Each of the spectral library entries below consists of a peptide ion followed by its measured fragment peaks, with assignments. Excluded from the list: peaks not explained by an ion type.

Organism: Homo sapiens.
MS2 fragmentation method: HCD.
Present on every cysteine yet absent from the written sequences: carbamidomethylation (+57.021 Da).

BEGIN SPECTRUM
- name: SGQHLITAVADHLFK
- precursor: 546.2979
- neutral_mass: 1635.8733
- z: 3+
# m/z,相対強度,帰属
110.072,13,immonium H
120.081,7,immonium F
129.102,23,y1-H2O
130.086,15,y1-NH3
143.118,9,int(AV-CO)
145.061,6,b2
147.113,23,y1
171.113,7,int(AV)
173.092,7,int(TA)
251.150,17,int(HL)
253.094,5,int(DH)
294.181,18,y2
324.131,8,int(ADH)
357.179,5,int(AVAD)
365.696,5,y6++
382.181,5,a4
395.713,5,b8-H2O++
404.720,7,b8++
407.265,9,y3
410.178,9,b4
415.231,11,y7++
437.213,14,int(ADHL)
501.276,6,y9++
523.262,25,b5
544.326,27,y4
615.817,6,b12++
636.344,27,b6
659.349,34,y5
672.359,5,b13++
682.886,6,y12++
712.376,8,y6-H2O
719.387,14,b7-H2O
730.388,100,y6
737.395,14,b7
790.420,29,b8-H2O
808.431,63,b8
829.455,40,y7
900.491,18,y8
907.498,11,b9
1001.540,8,y9
END SPECTRUM
How sure: 99%

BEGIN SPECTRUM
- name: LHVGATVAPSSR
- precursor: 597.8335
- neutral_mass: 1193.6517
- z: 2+
# m/z,相対強度,帰属
110.072,11,immonium H
175.119,3,y1
209.140,6,int(HV-CO)
223.156,14,a2
237.135,9,int(HV)
251.150,100,b2
332.208,3,b3-H2O
350.219,38,b3
365.193,2,int(HVGA)
407.240,4,b4
429.209,6,y4-NH3
446.236,11,y4
450.281,3,a5
478.279,6,b5
500.247,2,y5-NH3
517.273,12,y5
532.284,2,y11-H2O++
541.292,23,y11++
561.320,2,b6-H2O
579.326,2,b6
588.830,5,parent-H2O++
616.341,8,y6
660.384,3,b7-H2O
678.398,2,b7
717.390,16,y7
749.428,2,b8
788.425,10,y8
827.445,3,y9-H2O
845.448,90,y9
926.505,4,y10-H2O
944.517,100,y10
END SPECTRUM
How sure: 99%

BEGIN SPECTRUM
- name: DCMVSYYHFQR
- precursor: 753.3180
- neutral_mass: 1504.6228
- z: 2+
# m/z,相対強度,帰属
101.071,8,immonium Q
104.053,28,immonium M
110.071,16,immonium H
120.080,10,immonium F
136.075,37,immonium Y
175.119,17,y1
187.107,5,int(VS)
248.069,13,a2
276.064,100,b2
292.078,4,int(CM)
303.177,9,y2
407.104,28,b3
450.245,15,y3
500.734,6,y7++
570.278,5,y4-NH3
587.305,24,y4
750.367,25,y5
896.403,4,y6-NH3
913.426,23,y6
983.432,6,y7-NH3
1000.461,70,y7
1099.530,29,y8
1230.568,14,y9
END SPECTRUM
How sure: 99%

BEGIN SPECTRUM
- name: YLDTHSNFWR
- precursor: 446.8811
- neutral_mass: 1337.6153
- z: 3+
# m/z,相対強度,帰属
110.072,20,immonium H
120.081,6,immonium F
136.076,100,immonium Y
158.093,2,y1-NH3
159.092,3,immonium W
175.119,11,y1
201.124,2,int(LD-CO)
211.119,2,int(TH-CO)
225.098,2,int(HS)
229.119,3,int(LD)
239.114,8,int(TH)
249.160,31,a2
277.155,3,b2
336.130,3,int(DTH-H2O)
344.173,2,y2-NH3
354.141,4,int(DTH)
361.199,6,y2
414.699,13,y6-H2O++
423.704,25,y6++
465.223,8,y7-H2O++
474.229,15,y7++
508.268,5,y3
522.737,7,y8-H2O++
523.236,7,y8-H2O++ 13C
531.742,20,y8++
579.279,6,y9-H2O++
588.284,15,y9++
605.283,2,y4-NH3
622.310,12,y4
691.331,2,y5-H2O
692.321,3,y5-NH3
709.342,47,y5
846.401,9,y6
947.451,2,y7
END SPECTRUM
How sure: 99%

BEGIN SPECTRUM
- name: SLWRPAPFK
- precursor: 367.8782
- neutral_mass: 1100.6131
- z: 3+
# m/z,相対強度,帰属
120.081,3,immonium F
129.102,17,y1-H2O
130.087,17,y1-NH3
147.113,24,y1
159.092,6,immonium W
173.129,100,a2
201.123,10,b2
294.181,3,y2
325.200,2,int(RPA)
343.187,13,int(WR)
391.234,16,y3
442.741,2,y7-NH3++
451.256,64,y7++
507.798,4,y8++
508.300,4,y8++ 13C
511.279,37,int(WRPA)
559.322,8,y5
711.393,2,b6
715.420,2,y6
END SPECTRUM
How sure: 99%